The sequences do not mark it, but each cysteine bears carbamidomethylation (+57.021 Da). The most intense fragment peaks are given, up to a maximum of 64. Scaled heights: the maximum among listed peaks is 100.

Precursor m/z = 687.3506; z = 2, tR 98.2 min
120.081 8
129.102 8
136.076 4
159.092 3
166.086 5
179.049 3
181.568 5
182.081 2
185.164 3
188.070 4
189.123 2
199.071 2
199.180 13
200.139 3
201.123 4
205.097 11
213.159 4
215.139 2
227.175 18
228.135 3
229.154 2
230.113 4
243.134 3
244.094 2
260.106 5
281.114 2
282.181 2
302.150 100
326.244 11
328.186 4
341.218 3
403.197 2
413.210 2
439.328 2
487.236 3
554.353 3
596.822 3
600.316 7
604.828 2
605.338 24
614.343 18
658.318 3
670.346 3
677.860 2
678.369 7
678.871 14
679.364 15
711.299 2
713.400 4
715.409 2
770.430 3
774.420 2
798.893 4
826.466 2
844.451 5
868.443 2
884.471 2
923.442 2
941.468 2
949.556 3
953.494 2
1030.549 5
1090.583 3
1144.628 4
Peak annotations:
205.097,y1 +W
302.150,y2 +P
403.197,y3 +T
227.175,b2 +II
326.244,b3 +V
439.328,b4 +L
554.353,b5 +D
770.430,b7 +SE
884.471,b8 +N
953.494,b9-H2O
199.180,a2
185.164,internal-IV-CO
213.159,internal-IV
244.094,internal-EN
328.186,internal-VLD
159.092,imm. W
Sequences that fit:
1) IIVLDSENSTPW, probability 99%
Elemental formula: C62H96N14O21
Calculated mass: 1372.6874 Da
Precursor error: -0.6 ppm
Explained intensity: 45%
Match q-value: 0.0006
Protein match: Transmembrane protein 168 (TMEM168, Q9H0V1)
Protein positions: 541-552
Protein's organism: Homo sapiens
Measured neutral mass: 1372.687 Da
Order not shown by the fragments: S6-E7

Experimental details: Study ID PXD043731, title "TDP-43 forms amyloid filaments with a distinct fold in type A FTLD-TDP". Origin (species): Homo sapiens. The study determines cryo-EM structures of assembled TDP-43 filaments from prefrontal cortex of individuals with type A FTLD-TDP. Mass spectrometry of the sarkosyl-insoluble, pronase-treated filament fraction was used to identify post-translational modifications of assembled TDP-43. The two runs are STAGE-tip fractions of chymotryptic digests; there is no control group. Digestion: chymotrypsin. Fragmentation was carried out by HCD, with Orbitrap Eclipse as the instrument.